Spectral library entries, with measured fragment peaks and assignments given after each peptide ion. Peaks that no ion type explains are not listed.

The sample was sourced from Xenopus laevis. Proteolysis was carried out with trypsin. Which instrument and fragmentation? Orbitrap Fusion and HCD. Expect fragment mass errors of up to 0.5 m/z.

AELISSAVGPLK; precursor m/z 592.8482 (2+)
129.03,26 <y1-H2O>
147.06,15 <y1>
172.96,36 <a2>
201.04,98 <b2>
314.07,47 <b3>
357.21,20 <y3>
399.17,13 <a4>
414.17,44 <y4>
415.15,10 <y4 M+1>
514.25,20 <b5>
583.55,26 <precursor-H2O^2>
671.21,22 <y7>
741.31,6 <y8-NH3>
758.26,100 <y8>
871.37,55 <y9>
872.32,32 <y9 M+1>
984.50,24 <y10>
1113.49,3 <y11>
ID confidence: 0.99

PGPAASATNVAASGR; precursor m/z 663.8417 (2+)
155.02,20 <b2>
175.03,28 <y1>
252.11,10 <b3>
295.09,17 <a4>
323.08,27 <b4>
366.14,29 <a5>
376.14,12 <b5-H2O>
394.13,24 <b5>
461.19,24 <y5>
586.85,43 <y13^2>
654.91,42 <precursor-H2O^2>
775.33,37 <y8>
776.27,15 <y8 M+1>
829.36,5 <y9-NH3>
846.37,40 <y9>
847.33,18 <y9 M+1>
866.37,4 <b10>
915.42,7 <y10-H2O>
933.34,100 <y10>
934.31,59 <y10 M+1>
986.46,4 <y11-H2O>
1004.36,63 <y11>
1005.40,36 <y11 M+1>
1075.38,19 <y12>
1172.52,15 <y13>
1173.37,8 <y13 M+1>
1229.54,16 <y14>
1230.49,8 <y14 M+1>
ID confidence: 0.99